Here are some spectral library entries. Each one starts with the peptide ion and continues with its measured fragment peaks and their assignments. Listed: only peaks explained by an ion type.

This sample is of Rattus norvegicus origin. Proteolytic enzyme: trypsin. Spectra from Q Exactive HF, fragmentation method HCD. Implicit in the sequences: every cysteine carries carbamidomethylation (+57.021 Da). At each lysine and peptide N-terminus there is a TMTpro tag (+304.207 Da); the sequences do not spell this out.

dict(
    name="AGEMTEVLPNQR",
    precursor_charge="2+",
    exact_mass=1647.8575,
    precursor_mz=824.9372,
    ions={158.093: (17, "y1-NH3+"), 175.119: (68, "y1+"), 286.151: (26, "y2-NH3+"), 303.178: (19, "y2+"), 305.215: (81, "whole tag"), 340.162: (30, "internal PNQ"), 348.257: (38, "a1+"), 376.252: (53, "b1+"), 400.194: (33, "y3-NH3+"), 433.273: (18, "b2+"), 497.247: (83, "y4-NH3+"), 514.274: (100, "y4+"), 562.317: (52, "b3+"), 610.331: (17, "y5-NH3+"), 627.359: (34, "y5+"), 693.358: (25, "b4+"), 726.427: (52, "y6+"), 794.406: (16, "b5+"), 855.469: (14, "y7+"), 923.448: (71, "b6+"), 956.518: (20, "y8+"), 1022.517: (40, "b7+"), 1087.557: (45, "y9+"), 1135.597: (13, "b8+"), 1273.622: (29, "y11+")}
)
ID confidence: high

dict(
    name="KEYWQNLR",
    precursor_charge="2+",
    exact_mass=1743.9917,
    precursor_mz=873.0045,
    ions={158.093: (20, "y1-NH3+"), 159.092: (7, "imm W"), 175.119: (100, "y1+"), 288.203: (22, "y2+"), 305.215: (38, "whole tag"), 385.220: (27, "y3-NH3+"), 402.246: (21, "y3+"), 513.279: (11, "y4-NH3+"), 530.306: (21, "y4+"), 608.355: (15, "b4++"), 672.385: (16, "b5++"), 716.385: (27, "y5+"), 729.406: (24, "b6++"), 737.517: (21, "b1+"), 864.491: (15, "precursor-NH3++"), 866.559: (17, "b2+"), 879.448: (92, "y6+"), 1001.629: (8, "a3+"), 1008.491: (23, "y7+"), 1457.801: (8, "b6+")}
)
ID confidence: high

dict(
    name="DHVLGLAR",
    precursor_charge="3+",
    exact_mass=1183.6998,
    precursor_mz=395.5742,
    ions={143.118: (9, "internal LG-CO"), 157.109: (2, "y1-H2O+"), 157.134: (2, "internal LA-CO"), 158.093: (14, "y1-NH3+"), 171.113: (11, "internal LG"), 175.119: (37, "y1+"), 185.129: (3, "internal LA"), 185.165: (4, "internal VL-CO"), 209.140: (3, "internal HV-CO"), 213.160: (2, "internal VL"), 229.130: (19, "y2-NH3+"), 237.135: (2, "internal HV"), 242.150: (4, "internal GLA"), 246.156: (4, "y2+"), 270.149: (3, "b2-H2O++"), 270.181: (3, "internal VLG"), 279.154: (17, "b2++"), 284.197: (7, "internal LGL"), 305.214: (18, "whole tag"), 342.214: (5, "y3-NH3+"), 355.234: (3, "internal LGLA"), 359.240: (2, "y3+"), 399.235: (7, "y4-NH3+"), 416.262: (31, "y4+"), 420.241: (100, "b1+"), 512.320: (4, "y5-NH3+"), 529.307: (17, "a2+"), 529.346: (45, "y5+"), 539.290: (4, "b2-H2O+"), 557.301: (32, "b2+"), 628.414: (8, "y6+")}
)
ID confidence: high

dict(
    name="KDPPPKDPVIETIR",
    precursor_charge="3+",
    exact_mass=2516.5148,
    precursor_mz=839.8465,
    ions={158.093: (2, "y1-NH3+"), 175.119: (13, "y1+"), 197.129: (3, "internal PV"), 288.203: (2, "y2+"), 305.215: (8, "whole tag"), 310.213: (2, "internal PVI"), 389.251: (7, "y3+"), 426.776: (24, "b2++"), 439.256: (3, "internal PVIE"), 475.302: (2, "b3++"), 518.294: (2, "y4+"), 540.304: (2, "internal PVIET"), 548.337: (2, "internal KD"), 631.379: (2, "y5+"), 645.390: (4, "internal PKD"), 709.522: (2, "a1+"), 724.468: (1, "internal PPPK"), 736.444: (5, "y10++"), 737.518: (6, "b1+"), 742.443: (6, "internal PPKD"), 784.971: (13, "y11++"), 809.489: (2, "y7-H2O+"), 810.471: (3, "y7-NH3+"), 827.499: (100, "y7+"), 833.497: (16, "y12++"), 846.020: (3, "b7++"), 852.544: (39, "b2+"), 942.526: (3, "y8+"), 1471.882: (4, "y10+"), 1568.935: (2, "y11+"), 1665.988: (18, "y12+")}
)
ID confidence: high